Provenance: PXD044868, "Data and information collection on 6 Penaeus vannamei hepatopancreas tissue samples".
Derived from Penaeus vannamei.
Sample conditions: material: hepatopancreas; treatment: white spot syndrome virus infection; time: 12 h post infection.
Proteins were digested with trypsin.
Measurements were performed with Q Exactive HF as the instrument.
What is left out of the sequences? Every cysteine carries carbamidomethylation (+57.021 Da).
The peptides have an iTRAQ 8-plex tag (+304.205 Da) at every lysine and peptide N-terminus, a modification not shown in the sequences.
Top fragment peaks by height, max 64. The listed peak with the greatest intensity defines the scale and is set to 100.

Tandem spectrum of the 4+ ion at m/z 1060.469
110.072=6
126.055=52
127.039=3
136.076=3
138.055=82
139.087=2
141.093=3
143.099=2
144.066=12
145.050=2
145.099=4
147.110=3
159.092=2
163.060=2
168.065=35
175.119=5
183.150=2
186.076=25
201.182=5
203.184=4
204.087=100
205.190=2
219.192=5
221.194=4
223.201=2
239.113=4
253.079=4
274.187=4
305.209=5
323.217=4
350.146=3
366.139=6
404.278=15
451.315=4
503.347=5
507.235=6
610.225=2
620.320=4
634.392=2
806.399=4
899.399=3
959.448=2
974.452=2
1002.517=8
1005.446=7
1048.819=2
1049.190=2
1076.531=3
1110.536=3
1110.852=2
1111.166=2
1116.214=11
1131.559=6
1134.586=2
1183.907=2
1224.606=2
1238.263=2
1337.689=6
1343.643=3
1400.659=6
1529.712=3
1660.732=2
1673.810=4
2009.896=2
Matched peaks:
110.07,imm. H
138.06,oxonium HexNAc fragment
144.07,oxonium HexNAc fragment
159.09,imm. W
168.07,oxonium HexNAc-2H2O
175.12,y1+
186.08,oxonium HexNAc-H2O
204.09,oxonium HexNAc
350.15,internal PDH
366.14,oxonium HexHexNAc
404.28,b1+
503.35,b2+
507.24,y4+
610.23,internal PDHME
620.32,y5+
634.39,b3+
806.40,y6+
899.40,y15++
1002.52,y8+
1005.45,y17++
1116.21,Y1+++
1131.56,y9+
1183.91,Y2+++
1343.64,y11+
1400.66,y12+
1529.71,y13+
1660.73,y14+
1673.81,Y1++
2009.90,y17+
Leading candidate: VVMNESGIPDHMEGPDEPVWISNMR, glycosylated (about 1095 Da of glycan, composition uncertain) - very likely